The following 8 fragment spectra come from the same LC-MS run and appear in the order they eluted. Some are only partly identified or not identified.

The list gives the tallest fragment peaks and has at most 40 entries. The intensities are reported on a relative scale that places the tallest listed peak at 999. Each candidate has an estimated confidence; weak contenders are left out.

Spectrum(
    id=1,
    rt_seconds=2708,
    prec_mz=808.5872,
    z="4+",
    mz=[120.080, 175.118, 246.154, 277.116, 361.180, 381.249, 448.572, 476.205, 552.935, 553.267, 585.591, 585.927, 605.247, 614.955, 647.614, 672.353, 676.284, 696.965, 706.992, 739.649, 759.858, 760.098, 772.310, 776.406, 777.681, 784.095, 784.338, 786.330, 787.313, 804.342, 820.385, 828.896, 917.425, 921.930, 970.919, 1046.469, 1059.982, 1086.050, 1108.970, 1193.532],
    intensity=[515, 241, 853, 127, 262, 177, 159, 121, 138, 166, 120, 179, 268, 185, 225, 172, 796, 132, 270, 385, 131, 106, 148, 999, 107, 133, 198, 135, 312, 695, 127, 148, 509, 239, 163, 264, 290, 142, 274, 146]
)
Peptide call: (tmtpro)-RGAAS(ph)QARGSDS(ph)EDGEFEIQAEDDAR (low, 50%); (tmtpro)-RGAASQARGS(ph)DS(ph)EDGEFEIQAEDDAR (very low, 30%)
Ions assigned, assuming the first: {"175.118": "y1+", "246.154": "y2+", "361.180": "y3+", "476.205": "y4+", "605.247": "y5+", "676.284": "y6+", "804.342": "y7+", "917.425": "y8+", "1046.469": "y9+", "1193.532": "y10+", "772.310": "b18+++", "786.330": "y7-H2O+", "787.313": "y7-NH3+", "672.353": "b11-H3PO4++", "970.919": "b16-H3PO4++", "1108.970": "b18-H3PO4++", "784.095": "precursor-H3PO4++++", "277.116": "internal EF", "120.080": "F immonium"}

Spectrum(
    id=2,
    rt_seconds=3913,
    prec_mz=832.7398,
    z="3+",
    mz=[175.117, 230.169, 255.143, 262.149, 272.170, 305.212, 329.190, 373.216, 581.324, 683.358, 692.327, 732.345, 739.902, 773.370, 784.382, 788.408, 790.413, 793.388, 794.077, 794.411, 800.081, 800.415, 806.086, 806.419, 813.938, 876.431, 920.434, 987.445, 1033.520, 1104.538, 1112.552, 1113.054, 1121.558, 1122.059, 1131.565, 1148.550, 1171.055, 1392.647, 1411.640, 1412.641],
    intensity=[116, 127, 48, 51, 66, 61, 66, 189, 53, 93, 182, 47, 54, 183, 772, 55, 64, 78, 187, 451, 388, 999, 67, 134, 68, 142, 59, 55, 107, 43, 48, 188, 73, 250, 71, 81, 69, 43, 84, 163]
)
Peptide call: (tmtpro)-K(tmtpro)NSS(ph)QDDLFPTSDTPR (low, 50%); (tmtpro)-K(tmtpro)NS(ph)SQDDLFPTSDTPR (low, 40%)
Ions assigned, assuming the first: {"175.117": "y1+", "272.170": "y2+", "373.216": "y3+", "773.370": "y7+", "920.434": "y8+", "1033.520": "y9+", "1148.550": "y10+", "732.345": "b7++", "255.143": "y2-NH3+", "683.358": "b7-H3PO4++", "739.902": "b8-H3PO4++", "1112.552": "b15-H3PO4++", "800.081": "precursor-H3PO4+++", "305.212": "cleaved tag", "800.415": "precursor-H3PO4+++ isotope"}

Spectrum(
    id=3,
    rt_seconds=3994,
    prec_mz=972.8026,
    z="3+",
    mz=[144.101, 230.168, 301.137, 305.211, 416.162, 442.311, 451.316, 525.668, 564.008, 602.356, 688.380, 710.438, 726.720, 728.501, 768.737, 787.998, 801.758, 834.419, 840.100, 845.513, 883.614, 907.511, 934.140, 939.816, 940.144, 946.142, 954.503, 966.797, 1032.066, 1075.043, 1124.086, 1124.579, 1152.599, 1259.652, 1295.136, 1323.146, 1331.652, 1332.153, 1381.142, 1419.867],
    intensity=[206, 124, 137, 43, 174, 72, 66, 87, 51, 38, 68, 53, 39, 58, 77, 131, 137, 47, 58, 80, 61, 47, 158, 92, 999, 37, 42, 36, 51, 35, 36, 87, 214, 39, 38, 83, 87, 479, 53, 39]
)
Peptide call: (ac)-MGLDLPDGGHLTHGFM(ox)T(ph)DK(tmtpro)K(tmtpro) (moderate, 80%); (ac)-MGLDLPDGGHLT(ph)HGFM(ox)TDK(tmtpro)K(tmtpro) (very low, 5%)
Ions assigned, assuming the first: {"451.316": "y1+", "883.614": "y2+", "442.311": "y2++", "834.419": "y8++", "1124.086": "y15-H3PO4++", "940.144": "precursor-H3PO4+++", "966.797": "precursor-H2O+++", "305.211": "cleaved tag", "1124.579": "y15-H3PO4++ isotope"}

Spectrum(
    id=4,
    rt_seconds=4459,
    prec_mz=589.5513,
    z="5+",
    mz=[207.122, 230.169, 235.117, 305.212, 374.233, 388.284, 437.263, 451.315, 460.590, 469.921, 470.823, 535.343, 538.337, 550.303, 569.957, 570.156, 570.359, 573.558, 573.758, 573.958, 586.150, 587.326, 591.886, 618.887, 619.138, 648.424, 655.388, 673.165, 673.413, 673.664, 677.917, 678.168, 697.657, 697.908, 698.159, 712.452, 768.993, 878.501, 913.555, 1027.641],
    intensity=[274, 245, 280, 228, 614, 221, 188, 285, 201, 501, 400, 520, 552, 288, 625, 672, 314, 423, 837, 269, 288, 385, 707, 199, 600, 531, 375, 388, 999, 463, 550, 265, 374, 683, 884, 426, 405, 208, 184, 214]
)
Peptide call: (tmtpro)-S(ph)PTK(tmtpro)APHLQLIEGK(tmtpro)K(tmtpro) (very high, 98%)
Ions assigned: {"451.315": "y1+", "470.823": "y3++", "535.343": "y4++", "591.886": "y5++", "648.424": "y6++", "712.452": "y7++", "768.993": "y8++", "587.326": "b5++", "469.921": "b7+++", "550.303": "b9+++", "538.337": "b5-H3PO4++", "655.388": "b7-H3PO4++", "569.957": "precursor-H3PO4^5", "586.150": "precursor-NH3^5", "305.212": "cleaved tag", "570.156": "precursor-H3PO4^5 isotope", "570.359": "precursor-H3PO4^5 2nd isotope"}

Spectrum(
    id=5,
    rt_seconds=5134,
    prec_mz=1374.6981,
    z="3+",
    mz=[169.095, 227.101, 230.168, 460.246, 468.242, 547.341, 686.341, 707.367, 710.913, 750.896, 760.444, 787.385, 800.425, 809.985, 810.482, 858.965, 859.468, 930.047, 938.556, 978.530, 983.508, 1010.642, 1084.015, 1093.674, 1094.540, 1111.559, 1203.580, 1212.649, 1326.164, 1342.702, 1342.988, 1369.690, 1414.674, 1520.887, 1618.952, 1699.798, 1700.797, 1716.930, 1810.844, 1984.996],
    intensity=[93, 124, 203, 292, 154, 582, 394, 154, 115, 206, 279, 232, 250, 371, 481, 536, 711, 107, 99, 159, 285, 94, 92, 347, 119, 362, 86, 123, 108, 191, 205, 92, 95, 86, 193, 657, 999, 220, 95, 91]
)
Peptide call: (tmtpro)-SSVK(tmtpro)T(ph)PETVVPAAPELQPSTSTDQPVTPEPTSR (high, 85%)
Ions assigned: {"460.246": "y4+", "686.341": "y6+", "787.385": "y7+", "983.508": "y9+", "1111.559": "y10+", "1414.674": "y13+", "1699.798": "y16+", "1084.015": "y20++", "1203.580": "y23++", "1010.642": "b4+", "1716.930": "b10+", "858.965": "b10++", "978.530": "b13++", "1094.540": "y10-NH3+", "1810.844": "y17-NH3+", "1093.674": "b5-H3PO4+", "547.341": "b5-H3PO4++", "710.913": "b8-H3PO4++", "750.896": "b8-H2O++", "760.444": "b9-H3PO4++", "800.425": "b9-H2O++", "1618.952": "b10-H3PO4+", "809.985": "b10-H3PO4++", "169.095": "internal PA", "227.101": "internal PE", "468.242": "internal PELQ", "810.482": "b10-H3PO4++ isotope", "859.468": "b10++ isotope", "1700.797": "y16+ isotope"}

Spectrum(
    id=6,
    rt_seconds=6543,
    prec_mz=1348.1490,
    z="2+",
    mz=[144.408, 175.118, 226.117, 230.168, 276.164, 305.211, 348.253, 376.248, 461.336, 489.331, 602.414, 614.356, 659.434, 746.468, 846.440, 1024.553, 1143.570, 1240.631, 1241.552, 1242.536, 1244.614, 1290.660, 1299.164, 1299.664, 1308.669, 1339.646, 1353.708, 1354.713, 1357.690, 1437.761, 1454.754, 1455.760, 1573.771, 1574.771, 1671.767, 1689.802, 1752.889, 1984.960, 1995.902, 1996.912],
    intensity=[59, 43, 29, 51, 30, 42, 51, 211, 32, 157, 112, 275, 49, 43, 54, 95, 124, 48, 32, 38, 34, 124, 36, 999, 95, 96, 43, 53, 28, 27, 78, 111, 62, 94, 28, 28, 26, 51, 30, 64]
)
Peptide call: (tmtpro)-AILGSYDSELTPAEYS(ph)PQLTR (very high, 99%)
Ions assigned: {"175.118": "y1+", "276.164": "y2+", "614.356": "y5+", "1241.552": "y10+", "376.248": "b1+", "489.331": "b2+", "602.414": "b3+", "659.434": "b4+", "746.468": "b5+", "1024.553": "b7+", "1240.631": "b9+", "1353.708": "b10+", "1454.754": "b11+", "846.440": "y7-H3PO4+", "1143.570": "y10-H3PO4+", "1244.614": "y11-H3PO4+", "1357.690": "y12-H3PO4+", "1573.771": "y14-H3PO4+", "1995.902": "y18-H3PO4+", "348.253": "a1+", "461.336": "a2+", "1299.164": "precursor-H3PO4++", "1339.646": "precursor-NH3++", "226.117": "internal PQ", "305.211": "cleaved tag", "1354.713": "b10+ isotope", "1455.760": "b11+ isotope", "1574.771": "y14-H3PO4+ isotope", "1996.912": "y18-H3PO4+ isotope"}

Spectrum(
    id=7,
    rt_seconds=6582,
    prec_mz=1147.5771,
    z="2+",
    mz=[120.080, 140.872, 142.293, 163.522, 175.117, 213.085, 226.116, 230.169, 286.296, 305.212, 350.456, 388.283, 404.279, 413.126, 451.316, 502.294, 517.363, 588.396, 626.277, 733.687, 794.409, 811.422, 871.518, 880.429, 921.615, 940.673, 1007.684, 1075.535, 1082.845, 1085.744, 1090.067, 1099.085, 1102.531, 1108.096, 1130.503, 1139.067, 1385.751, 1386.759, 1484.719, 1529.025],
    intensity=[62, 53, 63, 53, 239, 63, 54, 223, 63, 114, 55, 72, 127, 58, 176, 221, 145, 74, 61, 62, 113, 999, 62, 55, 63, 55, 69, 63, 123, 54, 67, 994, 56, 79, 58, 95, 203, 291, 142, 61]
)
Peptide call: (tmtpro)-VLAGETLS(ph)VNDPPDVLDR (low, 50%); (tmtpro)-VLAGET(ph)LSVNDPPDVLDR (low, 40%)
Ions assigned, assuming the first: {"175.117": "y1+", "502.294": "y4+", "811.422": "y7+", "404.279": "b1+", "517.363": "b2+", "588.396": "b3+", "1385.751": "b11-H3PO4+", "1139.067": "precursor-NH3++", "305.212": "cleaved tag", "1386.759": "b11-H3PO4+ isotope"}

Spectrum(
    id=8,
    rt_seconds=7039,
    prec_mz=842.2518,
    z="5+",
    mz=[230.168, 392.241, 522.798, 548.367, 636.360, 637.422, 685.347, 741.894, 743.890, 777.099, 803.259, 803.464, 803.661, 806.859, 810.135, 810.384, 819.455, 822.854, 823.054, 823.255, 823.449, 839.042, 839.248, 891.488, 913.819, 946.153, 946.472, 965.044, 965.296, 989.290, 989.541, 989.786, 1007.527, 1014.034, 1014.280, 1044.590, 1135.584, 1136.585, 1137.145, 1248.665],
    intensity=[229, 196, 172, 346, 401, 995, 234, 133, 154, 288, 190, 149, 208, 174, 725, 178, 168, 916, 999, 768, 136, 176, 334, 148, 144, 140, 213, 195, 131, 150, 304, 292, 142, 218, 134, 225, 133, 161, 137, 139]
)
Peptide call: (tmtpro)-SPFIEEQLHTVLEK(tmtpro)S(ph)PENS(ph)PPVK(tmtpro)PK(tmtpro) (high, 85%)
Ions assigned: {"548.367": "y2+", "637.422": "y6++", "392.241": "b1+", "636.360": "b3+", "1007.527": "b6+", "1135.584": "b7+", "1248.665": "b8+", "743.890": "b10++", "1136.585": "b7+ isotope"}

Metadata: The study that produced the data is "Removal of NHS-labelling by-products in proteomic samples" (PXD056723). Species listed for the study: Homo sapiens and Bos taurus. The protease here was trypsin. The fragmentation method was HCD, and the measurements were made on Orbitrap Ascend.